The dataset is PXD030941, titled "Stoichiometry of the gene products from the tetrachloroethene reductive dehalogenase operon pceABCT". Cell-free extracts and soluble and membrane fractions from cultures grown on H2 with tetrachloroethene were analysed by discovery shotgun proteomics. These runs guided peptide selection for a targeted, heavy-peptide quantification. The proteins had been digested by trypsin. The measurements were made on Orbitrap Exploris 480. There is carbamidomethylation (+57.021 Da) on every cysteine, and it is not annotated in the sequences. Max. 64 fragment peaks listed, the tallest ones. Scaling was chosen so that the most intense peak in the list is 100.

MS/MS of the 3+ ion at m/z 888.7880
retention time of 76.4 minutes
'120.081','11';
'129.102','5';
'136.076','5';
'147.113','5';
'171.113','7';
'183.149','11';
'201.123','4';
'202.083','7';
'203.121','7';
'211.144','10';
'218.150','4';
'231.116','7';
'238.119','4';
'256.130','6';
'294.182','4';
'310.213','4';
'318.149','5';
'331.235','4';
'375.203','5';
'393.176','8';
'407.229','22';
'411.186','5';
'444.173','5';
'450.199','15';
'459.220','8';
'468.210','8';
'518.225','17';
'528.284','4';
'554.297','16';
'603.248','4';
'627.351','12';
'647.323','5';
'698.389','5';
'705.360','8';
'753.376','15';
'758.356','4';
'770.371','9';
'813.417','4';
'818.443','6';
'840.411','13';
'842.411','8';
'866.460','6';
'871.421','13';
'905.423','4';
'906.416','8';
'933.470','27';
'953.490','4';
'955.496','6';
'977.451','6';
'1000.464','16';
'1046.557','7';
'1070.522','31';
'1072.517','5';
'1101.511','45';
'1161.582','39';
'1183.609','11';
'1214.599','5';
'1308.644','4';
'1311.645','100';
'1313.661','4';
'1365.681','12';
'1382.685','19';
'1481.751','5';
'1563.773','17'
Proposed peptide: MVSPLVADAADIVAPITETSEFPYK
How sure: 99%
Alternatives: none
Mods: none; Chemical formula: C121H190N26O39S; Theoretical neutral mass: 2663.3404 Da; Precursor error: +0.7 ppm; Share of listed intensity explained: 57%; Backbone bonds with an ion: 19 of 24; Observed mass: 2663.342 Da; Termini: one end was not made by the enzyme
Ion assignments: 147.11 = y1+; 407.23 = y3+; 554.30 = y4+; 770.37 = y6+; 871.42 = y7+; 1000.46 = y8+; 1101.51 = y9+; 1214.60 = y10+; 1311.65 = y11+; 1382.69 = y12+; 1481.75 = y13+; 231.12 = b2+; 318.15 = b3+; 528.28 = b5+; 627.35 = b6+; 698.39 = b7+; 813.42 = b8+; 955.50 = b10+; 1070.52 = b11+; 1183.61 = b12+; 129.10 = y1-H2O+; 647.32 = y11-H2O++; 203.12 = a2+; 171.11 = internal VA; 183.15 = internal PL-CO; 211.14 = internal PL; 310.21 = internal PLV; 120.08 = imm(F); 136.08 = imm(Y)